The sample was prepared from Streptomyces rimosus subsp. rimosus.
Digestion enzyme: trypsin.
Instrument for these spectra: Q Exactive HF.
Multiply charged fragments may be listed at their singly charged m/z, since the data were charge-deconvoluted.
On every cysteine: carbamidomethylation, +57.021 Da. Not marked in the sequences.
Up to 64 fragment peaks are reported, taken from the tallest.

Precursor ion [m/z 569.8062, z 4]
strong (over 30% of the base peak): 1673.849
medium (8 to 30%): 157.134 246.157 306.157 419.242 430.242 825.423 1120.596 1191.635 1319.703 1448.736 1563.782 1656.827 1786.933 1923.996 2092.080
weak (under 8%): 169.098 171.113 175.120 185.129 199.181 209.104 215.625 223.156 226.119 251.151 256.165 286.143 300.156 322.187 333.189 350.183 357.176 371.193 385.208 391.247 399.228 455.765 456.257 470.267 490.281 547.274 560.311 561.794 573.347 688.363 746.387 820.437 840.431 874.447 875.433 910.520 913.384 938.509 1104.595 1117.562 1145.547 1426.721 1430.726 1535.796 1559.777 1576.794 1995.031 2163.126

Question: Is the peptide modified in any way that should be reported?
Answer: No modification to report.

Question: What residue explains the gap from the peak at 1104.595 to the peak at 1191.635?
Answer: The spacing comes out at 87.040. That corresponds to serine (S), residue mass 87.032.

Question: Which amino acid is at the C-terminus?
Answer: Arginine [R].

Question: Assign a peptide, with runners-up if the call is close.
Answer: LAPAHLPQEQSQRPGHVPSAR
Probability: 99%

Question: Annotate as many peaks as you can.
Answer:
y1	175.12
y2	246.16
y3	333.19
y4	430.24
y4(2+)	215.63
y8	820.44
y10	1104.60
y11	1191.64
y12	1319.70
y13	1448.74
y14	1576.79
y15	1673.85
y16	1786.93
y17	1924.00
y18	1995.03
y19	2092.08
y20	2163.13
b2	185.13
b5	490.28
b16(2+)	874.45
y13-H2O	1430.73
y14-NH3	1559.78
y15-NH3	1656.83
a2	157.13
int. AP	169.10
int. AH	209.10
int. HL-CO	223.16
int. PQ	226.12
int. HL	251.15
int. PAH	306.16
int. AHL	322.19
int. PAHL	419.24